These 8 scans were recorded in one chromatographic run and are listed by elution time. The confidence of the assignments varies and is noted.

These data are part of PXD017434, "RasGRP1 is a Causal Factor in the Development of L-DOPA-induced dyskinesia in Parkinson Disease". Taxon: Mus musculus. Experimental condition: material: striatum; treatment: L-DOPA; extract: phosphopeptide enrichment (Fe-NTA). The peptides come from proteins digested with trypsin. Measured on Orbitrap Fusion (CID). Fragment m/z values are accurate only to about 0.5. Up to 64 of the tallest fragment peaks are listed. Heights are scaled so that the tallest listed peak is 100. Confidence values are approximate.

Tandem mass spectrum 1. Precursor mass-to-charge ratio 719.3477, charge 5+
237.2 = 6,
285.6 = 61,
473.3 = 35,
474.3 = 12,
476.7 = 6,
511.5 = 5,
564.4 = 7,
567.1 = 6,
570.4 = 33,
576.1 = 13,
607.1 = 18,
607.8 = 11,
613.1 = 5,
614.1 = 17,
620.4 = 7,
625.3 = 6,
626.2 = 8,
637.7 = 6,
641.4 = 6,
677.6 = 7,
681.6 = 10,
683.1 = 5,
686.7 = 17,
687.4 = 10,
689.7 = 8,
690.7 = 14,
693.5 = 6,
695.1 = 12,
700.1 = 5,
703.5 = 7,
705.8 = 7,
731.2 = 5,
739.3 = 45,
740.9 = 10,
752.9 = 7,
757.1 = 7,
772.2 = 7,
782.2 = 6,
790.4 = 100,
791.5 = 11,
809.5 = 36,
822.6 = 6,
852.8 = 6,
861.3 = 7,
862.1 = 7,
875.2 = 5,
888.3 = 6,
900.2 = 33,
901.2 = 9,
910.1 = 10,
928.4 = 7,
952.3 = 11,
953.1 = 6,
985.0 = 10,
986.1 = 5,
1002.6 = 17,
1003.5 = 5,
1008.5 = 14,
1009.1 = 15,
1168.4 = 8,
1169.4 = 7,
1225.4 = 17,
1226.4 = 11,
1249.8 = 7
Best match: [TMT6plex]-QNS[Phospho]DPTSEGPGPSPNPPSWVRPDNEAPPK[TMT6plex] [more likely than not] / [TMT6plex]-QNSDPT[Phospho]SEGPGPSPNPPSWVRPDNEAPPK[TMT6plex] [less likely] / [TMT6plex]-QNSDPTS[Phospho]EGPGPSPNPPSWVRPDNEAPPK[TMT6plex] [less likely]
Same sequence; the site is what is uncertain.
Source protein: Misshapen-like kinase 1 (Mink1, Q9JM52)
Annotation (top candidate): y3^2 285.6 | y2 473.3 | y2 M+1 474.3 | y3 570.4 | y14^3 607.1 | y4 641.4 | y20^3 790.4 | y21^3 809.5 | y14^2 910.1 | b6 952.3 | b6 M+1 953.1 | b17^2 985.0 | b8 1168.4 | b8 M+1 1169.4 | b9 1225.4 | b9 M+1 1226.4

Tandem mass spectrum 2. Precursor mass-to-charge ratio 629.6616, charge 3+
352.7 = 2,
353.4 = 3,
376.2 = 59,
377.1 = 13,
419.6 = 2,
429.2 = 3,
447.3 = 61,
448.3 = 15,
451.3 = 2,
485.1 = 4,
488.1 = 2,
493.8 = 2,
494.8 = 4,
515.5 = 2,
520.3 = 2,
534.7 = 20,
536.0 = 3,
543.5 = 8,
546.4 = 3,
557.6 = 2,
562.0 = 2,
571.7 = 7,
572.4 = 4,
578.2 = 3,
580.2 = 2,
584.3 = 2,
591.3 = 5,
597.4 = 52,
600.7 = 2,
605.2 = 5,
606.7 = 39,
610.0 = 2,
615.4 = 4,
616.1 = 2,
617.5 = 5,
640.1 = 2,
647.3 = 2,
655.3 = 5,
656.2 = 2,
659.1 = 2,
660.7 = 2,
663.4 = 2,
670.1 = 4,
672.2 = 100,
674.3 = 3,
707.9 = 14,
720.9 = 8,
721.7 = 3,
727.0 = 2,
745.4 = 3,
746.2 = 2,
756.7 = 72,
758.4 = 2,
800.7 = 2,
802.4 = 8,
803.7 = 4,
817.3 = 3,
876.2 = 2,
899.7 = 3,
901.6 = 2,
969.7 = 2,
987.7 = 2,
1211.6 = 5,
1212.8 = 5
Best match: [TMT6plex]-GILAADESVGS[Phospho]MAK[TMT6plex] [almost certain]
PTMs: a TMT 6/10/11-plex tag on the N-terminus, phosphorylation on S11 and a TMT 6/10/11-plex tag on K14
Elemental formula: C72[13C]8H138N17[15N]2O28PS
Monoisotopic mass: 1885.9626 Da
Backbone bonds with an ion: 8 of 13
Source protein: Fructose-bisphosphate aldolase C (Aldoc, P05063)
Residues whose order the peaks leave open: G1-A4, A5-E7
Annotation: y5-H3PO4^2 352.7 | y1 376.2 | y1 M+1 377.1 | y2 447.3 | y2 M+1 448.3 | b8^2 493.8 | y7^2 494.8 | b9-H2O^2 or b9-NH3^2 534.7 | b9^2 543.5 | y3 578.2 | b4 584.3 | parent-H3PO4^3 597.4 | b11-H3PO4^2 606.7 | b12-H3PO4^2 672.2 | b12^2 720.9 | y4 745.4 | b13^2 756.7 | y5 802.4 | b11-H3PO4 1211.6

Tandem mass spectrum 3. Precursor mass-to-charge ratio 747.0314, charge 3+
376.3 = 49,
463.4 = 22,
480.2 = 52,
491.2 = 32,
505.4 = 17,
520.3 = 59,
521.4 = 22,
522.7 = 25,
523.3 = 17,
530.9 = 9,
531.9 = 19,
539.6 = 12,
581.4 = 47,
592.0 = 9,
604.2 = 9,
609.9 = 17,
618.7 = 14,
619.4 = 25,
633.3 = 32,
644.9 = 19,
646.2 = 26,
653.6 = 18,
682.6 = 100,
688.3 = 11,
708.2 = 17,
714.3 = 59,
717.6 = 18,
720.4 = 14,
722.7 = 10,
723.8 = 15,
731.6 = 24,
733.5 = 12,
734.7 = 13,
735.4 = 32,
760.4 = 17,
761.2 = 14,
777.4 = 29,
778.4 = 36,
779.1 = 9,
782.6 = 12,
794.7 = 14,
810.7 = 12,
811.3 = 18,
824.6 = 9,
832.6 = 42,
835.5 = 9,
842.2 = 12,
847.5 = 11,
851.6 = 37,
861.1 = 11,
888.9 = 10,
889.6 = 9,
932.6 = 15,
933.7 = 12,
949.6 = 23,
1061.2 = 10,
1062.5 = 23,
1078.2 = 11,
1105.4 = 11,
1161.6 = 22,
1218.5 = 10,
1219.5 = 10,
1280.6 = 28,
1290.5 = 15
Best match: [TMT6plex]-SLSESY[Phospho]ELSSDLQDK[TMT6plex] [more likely than not] / [TMT6plex]-SLSES[Phospho]YELSSDLQDK[TMT6plex] [less likely]
Same sequence; the site is what is uncertain.
Annotation (top candidate): y1 376.3 | y2 491.2 | b8^2 609.9 | y3 619.4 | b4 646.2 | b9^2 653.6 | b5 733.5 | y5 847.5 | b14^2 932.6 | b7 1105.4 | b8 1218.5

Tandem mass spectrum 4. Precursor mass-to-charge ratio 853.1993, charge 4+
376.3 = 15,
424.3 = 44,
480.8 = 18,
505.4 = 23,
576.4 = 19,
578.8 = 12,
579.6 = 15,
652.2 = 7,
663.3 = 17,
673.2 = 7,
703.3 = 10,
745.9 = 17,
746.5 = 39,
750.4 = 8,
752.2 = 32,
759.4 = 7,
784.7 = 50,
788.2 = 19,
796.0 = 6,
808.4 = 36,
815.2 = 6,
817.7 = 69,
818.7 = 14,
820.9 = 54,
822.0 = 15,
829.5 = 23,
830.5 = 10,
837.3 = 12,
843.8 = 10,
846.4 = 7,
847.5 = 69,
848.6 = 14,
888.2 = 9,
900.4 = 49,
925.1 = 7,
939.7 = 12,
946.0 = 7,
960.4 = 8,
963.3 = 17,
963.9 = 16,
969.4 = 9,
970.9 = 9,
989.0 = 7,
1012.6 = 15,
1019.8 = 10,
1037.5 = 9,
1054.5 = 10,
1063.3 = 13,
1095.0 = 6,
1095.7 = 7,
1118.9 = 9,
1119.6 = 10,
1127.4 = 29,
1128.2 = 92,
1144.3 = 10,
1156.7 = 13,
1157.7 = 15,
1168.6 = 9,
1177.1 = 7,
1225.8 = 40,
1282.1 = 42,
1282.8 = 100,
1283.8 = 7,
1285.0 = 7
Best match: [TMT6plex]-RRGSGSVDETLFALPAAS[Phospho]EPVIPSSAEK[TMT6plex] [about even] / [TMT6plex]-RRGSGSVDET[Phospho]LFALPAASEPVIPSSAEK[TMT6plex] [less likely] / [TMT6plex]-RRGSGS[Phospho]VDETLFALPAASEPVIPSSAEK[TMT6plex] [less likely] / [TMT6plex]-RRGS[Phospho]GSVDETLFALPAASEPVIPSSAEK[TMT6plex] [less likely]
Same sequence; the site is what is uncertain.
Source protein: Reticulon-4 (Rtn4, Q99P72)
Annotation (top candidate): y1 376.3 | y6^2 424.3 | y7^2 480.8 | y2 505.4 | y3 576.4 | y4 663.3 | y5 750.4 | b19^3 752.2 | b20^3 784.7 | b21^3 817.7 | y6-H2O 829.5 | y14^2 846.4 | y6 847.5 | y6 M+1 848.6 | y7 960.4 | y17-H3PO4^2 or b26-H2O^3 963.3 | b26^3 969.4 | y18-H3PO4^2 1019.8 | b18^2 1063.3 | b20-H3PO4^2 or b19^2 1127.4 | y9 1156.7 | b21-H3PO4^2 1177.1 | b21^2 1225.8 | b22^2 or b23-H3PO4^2 1282.1

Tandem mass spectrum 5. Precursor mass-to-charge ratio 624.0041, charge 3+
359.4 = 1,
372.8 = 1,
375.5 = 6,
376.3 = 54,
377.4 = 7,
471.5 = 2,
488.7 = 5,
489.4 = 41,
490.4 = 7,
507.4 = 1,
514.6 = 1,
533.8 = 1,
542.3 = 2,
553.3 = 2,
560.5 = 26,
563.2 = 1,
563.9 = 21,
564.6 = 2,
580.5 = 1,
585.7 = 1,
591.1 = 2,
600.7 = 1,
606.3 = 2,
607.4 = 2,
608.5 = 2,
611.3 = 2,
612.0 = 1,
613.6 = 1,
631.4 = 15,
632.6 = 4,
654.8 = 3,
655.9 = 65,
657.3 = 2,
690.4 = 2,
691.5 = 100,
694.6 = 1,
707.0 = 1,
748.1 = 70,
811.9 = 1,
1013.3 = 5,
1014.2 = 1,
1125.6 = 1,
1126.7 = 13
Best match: [TMT6plex]-GS[Phospho]VSEDELIAAIK[TMT6plex] [more likely than not] / [TMT6plex]-GSVS[Phospho]EDELIAAIK[TMT6plex] [less likely]
Same sequence; the site is what is uncertain.
Source protein: Reticulon-1 (Rtn1, Q8K0T0)
Annotation (top candidate): y1 376.3 | y1 M+1 377.4 | y2 489.4 | y2 M+1 490.4 | y3 560.5 | b8^2 563.9 | b9-H2O^2 611.3 | y4 631.4 | y4 M+1 632.6 | b10^2 655.9 | b11^2 691.5 | b12^2 748.1 | b7 1013.3 | b7 M+1 1014.2 | b8 1126.7

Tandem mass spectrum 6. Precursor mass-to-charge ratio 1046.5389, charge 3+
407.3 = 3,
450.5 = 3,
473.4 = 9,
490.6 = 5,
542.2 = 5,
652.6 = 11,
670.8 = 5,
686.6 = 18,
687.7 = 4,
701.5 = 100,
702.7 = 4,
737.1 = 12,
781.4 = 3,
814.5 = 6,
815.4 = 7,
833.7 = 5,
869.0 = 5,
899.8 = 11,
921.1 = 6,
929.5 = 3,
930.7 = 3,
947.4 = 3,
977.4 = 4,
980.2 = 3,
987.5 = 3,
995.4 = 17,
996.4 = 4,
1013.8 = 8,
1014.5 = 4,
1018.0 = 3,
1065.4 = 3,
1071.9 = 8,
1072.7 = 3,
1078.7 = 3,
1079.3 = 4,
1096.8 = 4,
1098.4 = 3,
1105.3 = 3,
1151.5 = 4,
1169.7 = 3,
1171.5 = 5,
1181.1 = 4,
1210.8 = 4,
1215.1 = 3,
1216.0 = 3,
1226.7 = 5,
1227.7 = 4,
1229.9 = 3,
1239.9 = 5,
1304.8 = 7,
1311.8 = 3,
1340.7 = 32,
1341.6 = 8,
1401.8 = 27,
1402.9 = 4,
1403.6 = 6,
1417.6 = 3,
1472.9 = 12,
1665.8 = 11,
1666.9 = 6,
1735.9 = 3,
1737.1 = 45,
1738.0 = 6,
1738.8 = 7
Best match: [TMT6plex]-GTGLQPGEEELPDIAPPLVT[Phospho]PDEPK[TMT6plex] [highly likely]
PTMs: a TMT 6/10/11-plex tag on the N-terminus, phosphorylation on T20 and a TMT 6/10/11-plex tag on K25
Elemental formula: C131[13C]8H224N29[15N]2O48P
Monoisotopic mass: 3136.5987 Da
Backbone bonds with an ion: 9 of 24
Source protein: Ubiquitin carboxyl-terminal hydrolase 5 (Usp5, P56399)
Residues whose order the peaks leave open: G1-Q5, P6-E9, E10-L11, P12-I14, P17-V19, P21-E23, P24-K25
Annotation: y2 473.4 | y10-H3PO4^2 652.6 | b5 686.6 | b5 M+1 687.7 | y10^2 701.5 | y11^2 737.1 | y5 814.5 | b15^2 869.0 | y14^2 899.8 | y6 995.4 | y6 M+1 996.4 | b9 1098.4 | y20^2 1226.7 | y9 1304.8 | b11 1340.7 | b11 M+1 1341.6 | y10 1401.8 | y10 M+1 1402.9 | y11 1472.9 | b14 1665.8 | b14 M+1 1666.9 | b15 1737.1 | b15 M+1 1738.0

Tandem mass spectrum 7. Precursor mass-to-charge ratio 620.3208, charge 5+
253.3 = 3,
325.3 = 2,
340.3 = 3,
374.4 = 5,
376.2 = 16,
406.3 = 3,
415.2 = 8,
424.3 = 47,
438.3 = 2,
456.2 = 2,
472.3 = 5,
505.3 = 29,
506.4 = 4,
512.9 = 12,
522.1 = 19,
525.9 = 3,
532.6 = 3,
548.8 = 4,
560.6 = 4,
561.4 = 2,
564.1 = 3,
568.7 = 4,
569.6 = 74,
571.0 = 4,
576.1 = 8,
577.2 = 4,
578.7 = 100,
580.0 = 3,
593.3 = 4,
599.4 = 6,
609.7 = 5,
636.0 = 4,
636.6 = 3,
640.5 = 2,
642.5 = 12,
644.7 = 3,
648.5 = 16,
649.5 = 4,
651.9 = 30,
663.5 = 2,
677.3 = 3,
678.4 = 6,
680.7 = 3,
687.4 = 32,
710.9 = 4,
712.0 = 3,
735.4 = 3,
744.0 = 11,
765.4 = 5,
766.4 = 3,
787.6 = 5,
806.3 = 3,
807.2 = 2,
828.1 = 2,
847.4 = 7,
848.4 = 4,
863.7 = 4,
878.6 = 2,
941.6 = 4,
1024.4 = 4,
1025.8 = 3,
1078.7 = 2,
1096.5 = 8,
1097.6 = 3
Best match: [TMT6plex]-GSGS[Phospho]VDETLFALPAASEPVIPSSAEK[TMT6plex] [more likely than not] / [TMT6plex]-GS[Phospho]GSVDETLFALPAASEPVIPSSAEK[TMT6plex] [less likely]
Same sequence; the site is what is uncertain.
Source protein: Reticulon-4 (Rtn4, Q99P72)
Annotation (top candidate): y1 376.2 | y6^2 424.3 | y2 505.3 | y2 M+1 506.4 | y9^2 or b9^2 578.7 | b10^2 651.9 | y6 847.4 | y6 M+1 848.4

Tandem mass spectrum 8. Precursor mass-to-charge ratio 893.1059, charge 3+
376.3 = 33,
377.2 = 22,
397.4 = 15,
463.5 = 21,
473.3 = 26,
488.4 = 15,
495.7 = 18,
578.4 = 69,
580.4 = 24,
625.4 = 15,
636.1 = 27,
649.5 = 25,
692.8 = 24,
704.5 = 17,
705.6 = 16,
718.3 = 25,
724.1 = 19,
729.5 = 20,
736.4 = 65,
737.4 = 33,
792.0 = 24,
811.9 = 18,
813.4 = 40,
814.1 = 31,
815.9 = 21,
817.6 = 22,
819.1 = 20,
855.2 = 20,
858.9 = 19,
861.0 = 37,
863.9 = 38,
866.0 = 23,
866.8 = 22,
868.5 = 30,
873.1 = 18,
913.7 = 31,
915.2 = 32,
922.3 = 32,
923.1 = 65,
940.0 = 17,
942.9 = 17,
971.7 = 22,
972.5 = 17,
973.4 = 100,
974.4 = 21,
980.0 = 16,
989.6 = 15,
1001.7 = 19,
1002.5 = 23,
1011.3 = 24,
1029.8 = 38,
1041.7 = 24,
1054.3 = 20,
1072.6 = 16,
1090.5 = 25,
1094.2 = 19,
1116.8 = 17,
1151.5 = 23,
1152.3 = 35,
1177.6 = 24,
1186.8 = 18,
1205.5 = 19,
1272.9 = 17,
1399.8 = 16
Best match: [TMT6plex]-S[Phospho]PPLLGSESPYEDFLSADSK[TMT6plex] [more likely than not] / [TMT6plex]-SPPLLGSES[Phospho]PYEDFLSADSK[TMT6plex] [less likely] / [TMT6plex]-SPPLLGS[Phospho]ESPYEDFLSADSK[TMT6plex] [less likely]
Same sequence; the site is what is uncertain.
Source protein: Microtubule-associated protein 1B (Map1b, P14873)
Annotation (top candidate): y1 376.3 | b1 397.4 | y2 463.5 | y3 578.4 | y4 649.5 | b4 704.5 | y5-H2O 718.3 | y5 736.4 | y5 M+1 737.4 | b5 817.6 | y13^2 858.9 | b14-H3PO4^2 866.0 | b14^2 915.2 | b15^2 971.7 | b17-H3PO4^2 1001.7 | b17-H2O^2 1041.7 | b8-H2O 1072.6 | b8 1090.5 | b19^2 1151.5 | b9 1177.6